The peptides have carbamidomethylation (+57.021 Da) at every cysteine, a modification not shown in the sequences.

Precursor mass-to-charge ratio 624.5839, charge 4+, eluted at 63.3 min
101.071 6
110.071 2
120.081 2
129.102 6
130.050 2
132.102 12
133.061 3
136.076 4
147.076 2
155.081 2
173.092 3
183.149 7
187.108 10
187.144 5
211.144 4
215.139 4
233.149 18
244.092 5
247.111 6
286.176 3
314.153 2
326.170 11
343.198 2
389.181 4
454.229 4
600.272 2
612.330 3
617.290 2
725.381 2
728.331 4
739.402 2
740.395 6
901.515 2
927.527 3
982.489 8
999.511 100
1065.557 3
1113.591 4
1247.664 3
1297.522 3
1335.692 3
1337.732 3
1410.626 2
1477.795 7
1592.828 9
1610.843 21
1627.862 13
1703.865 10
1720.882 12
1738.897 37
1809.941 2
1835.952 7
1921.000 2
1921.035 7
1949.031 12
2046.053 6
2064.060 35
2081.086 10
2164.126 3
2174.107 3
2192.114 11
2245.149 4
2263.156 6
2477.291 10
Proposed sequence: GTRRHLYDPKLGTDQPLDQATI
Probability: 0.90
Calculated monoisotopic mass: 2494.2928 Da; Explained intensity: 74%; Cleavages seen: 10 of 21; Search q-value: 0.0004; Protein: Calponin-1 (Cnn1, Q08091); Species: Mus musculus; Precursor neutral mass: 2494.306 Da; Order not fixed by the main ion series: G1-D8, P9-L11, G12-D14
Identified fragments: 132.102 is y1 | 233.149 is y2 | 999.511 is b8 | 1337.732 is b11 | 1610.843 is b14 | 1738.897 is b15 | 1835.952 is b16 | 1949.031 is b17 | 2064.060 is b18 | 2192.114 is b19 | 2263.156 is b20 | 215.139 is y2-H2O | 286.176 is y3-H2O | 739.402 is y7-H2O | 982.489 is b8-NH3 | 1477.795 is b13-H2O | 1592.828 is b14-H2O | 1720.882 is b15-H2O | 2046.053 is b18-H2O | 2174.107 is b19-H2O | 2245.149 is b20-H2O | 1921.035 is a17 | 2164.126 is a19 | 155.081 is int AT-H2O | 173.092 is int AT | 183.149 is int PL-CO | 211.144 is int PL | 244.092 is int DQ | 326.170 is int PLD | 454.229 is int DQPL | 612.330 is int PKLGTD | 101.071 is imm(Q) | 110.071 is imm(H) | 136.076 is imm(Y)

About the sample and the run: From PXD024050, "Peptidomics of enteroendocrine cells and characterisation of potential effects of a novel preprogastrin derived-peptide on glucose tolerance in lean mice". Biological source: Mus musculus. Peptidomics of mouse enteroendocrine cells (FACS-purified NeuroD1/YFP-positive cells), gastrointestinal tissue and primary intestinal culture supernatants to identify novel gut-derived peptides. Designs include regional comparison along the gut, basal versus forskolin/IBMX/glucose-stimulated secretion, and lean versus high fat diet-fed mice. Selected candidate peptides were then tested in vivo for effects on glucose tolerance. FACS-sorted cells or tissue homogenised in 6 M guanidine HCl, 80% acetonitrile precipitation, HLB µElution SPE, reduction and alkylation; nano-flow LC-MS/MS on Q Exactive Plus, data-dependent acquisition, PEAKS identification. Measurement was carried out with no protease digestion.